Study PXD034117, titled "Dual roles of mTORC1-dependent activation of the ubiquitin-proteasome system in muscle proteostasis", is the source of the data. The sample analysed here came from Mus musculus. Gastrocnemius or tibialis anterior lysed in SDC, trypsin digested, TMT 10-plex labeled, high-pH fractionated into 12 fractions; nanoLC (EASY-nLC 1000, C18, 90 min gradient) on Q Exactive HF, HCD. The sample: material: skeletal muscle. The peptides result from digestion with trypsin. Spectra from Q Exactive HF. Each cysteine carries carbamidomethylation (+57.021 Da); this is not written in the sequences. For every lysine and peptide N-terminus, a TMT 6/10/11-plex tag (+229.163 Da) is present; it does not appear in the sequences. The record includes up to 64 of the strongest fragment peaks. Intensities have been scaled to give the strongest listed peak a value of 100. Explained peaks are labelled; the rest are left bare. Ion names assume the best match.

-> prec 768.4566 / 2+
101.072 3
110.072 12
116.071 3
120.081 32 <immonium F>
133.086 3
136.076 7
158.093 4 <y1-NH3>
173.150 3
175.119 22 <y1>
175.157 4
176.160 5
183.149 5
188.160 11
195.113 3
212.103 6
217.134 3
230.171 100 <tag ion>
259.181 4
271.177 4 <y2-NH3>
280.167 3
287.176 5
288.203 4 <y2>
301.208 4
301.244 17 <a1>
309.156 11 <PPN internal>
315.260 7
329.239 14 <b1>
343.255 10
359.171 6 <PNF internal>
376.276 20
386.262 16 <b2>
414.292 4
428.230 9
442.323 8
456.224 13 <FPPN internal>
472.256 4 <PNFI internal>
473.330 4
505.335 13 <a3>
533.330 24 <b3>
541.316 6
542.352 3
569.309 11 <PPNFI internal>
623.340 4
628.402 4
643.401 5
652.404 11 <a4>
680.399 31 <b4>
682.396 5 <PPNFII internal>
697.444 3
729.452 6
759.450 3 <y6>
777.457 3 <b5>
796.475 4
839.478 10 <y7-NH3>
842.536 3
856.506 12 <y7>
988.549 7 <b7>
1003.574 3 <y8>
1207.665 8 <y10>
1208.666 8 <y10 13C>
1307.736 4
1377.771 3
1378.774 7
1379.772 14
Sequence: VGFFPPNFIIR
How sure: 99%
PTMs: only the fixed ones | Formula: C74[13C]4H115N16[15N]O15 | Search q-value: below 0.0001 | Observed mass: 1534.899 Da | Residues whose order the peaks leave open: P6-N7, F8-I9